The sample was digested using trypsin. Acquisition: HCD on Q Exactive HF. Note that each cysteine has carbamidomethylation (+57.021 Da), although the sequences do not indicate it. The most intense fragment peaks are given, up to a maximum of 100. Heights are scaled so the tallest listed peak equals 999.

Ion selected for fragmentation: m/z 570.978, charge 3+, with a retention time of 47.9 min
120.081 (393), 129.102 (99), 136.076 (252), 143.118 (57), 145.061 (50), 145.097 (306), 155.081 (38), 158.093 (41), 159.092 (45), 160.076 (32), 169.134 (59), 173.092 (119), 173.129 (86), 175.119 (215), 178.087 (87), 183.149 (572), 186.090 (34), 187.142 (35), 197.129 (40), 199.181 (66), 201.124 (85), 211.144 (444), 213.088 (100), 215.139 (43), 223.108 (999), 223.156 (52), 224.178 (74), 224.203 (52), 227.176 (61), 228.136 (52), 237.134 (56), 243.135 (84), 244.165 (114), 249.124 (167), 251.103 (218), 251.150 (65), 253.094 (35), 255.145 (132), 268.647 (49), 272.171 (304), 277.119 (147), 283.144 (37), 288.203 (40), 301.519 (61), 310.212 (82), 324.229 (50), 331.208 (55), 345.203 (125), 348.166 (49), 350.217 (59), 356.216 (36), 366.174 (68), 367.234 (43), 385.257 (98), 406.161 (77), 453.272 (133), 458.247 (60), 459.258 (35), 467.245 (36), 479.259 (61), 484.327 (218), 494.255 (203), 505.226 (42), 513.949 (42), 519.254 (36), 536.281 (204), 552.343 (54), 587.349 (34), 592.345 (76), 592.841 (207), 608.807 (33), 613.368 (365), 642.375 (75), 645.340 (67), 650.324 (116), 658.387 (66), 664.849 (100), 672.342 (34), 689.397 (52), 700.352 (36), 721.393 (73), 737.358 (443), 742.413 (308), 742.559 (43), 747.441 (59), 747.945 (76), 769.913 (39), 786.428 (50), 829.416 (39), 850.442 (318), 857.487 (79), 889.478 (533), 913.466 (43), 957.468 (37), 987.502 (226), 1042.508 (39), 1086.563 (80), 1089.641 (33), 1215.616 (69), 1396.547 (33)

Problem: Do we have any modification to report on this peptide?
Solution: No, none.

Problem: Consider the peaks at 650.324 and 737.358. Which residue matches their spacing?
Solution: Delta = 87.034; match: serine (S) (residue mass 87.032).

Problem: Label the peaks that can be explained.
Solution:
175.119	y1
536.281	y4
268.647	y4^2+
650.324	y5
737.358	y6
850.442	y7
987.502	y8
494.255	y8^2+
1086.563	y9
1215.616	y10
664.849	y11^2+
721.393	y12^2+
769.913	y13^2+
173.092	b2
158.093	y1-NH3
519.254	y4-NH3
155.081	b2-H2O
145.097	a2
324.229	internal PLI
348.166	internal EVH-H2O
350.217	internal VHI
356.216	internal LIE
366.174	internal EVH
453.272	internal PLIE
479.259	internal IEVH
552.343	internal PLIEV
689.397	internal PLIEVH
136.076	imm Y

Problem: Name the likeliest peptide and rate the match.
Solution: {"TAPLIEVHISNPYTR": "near certain"}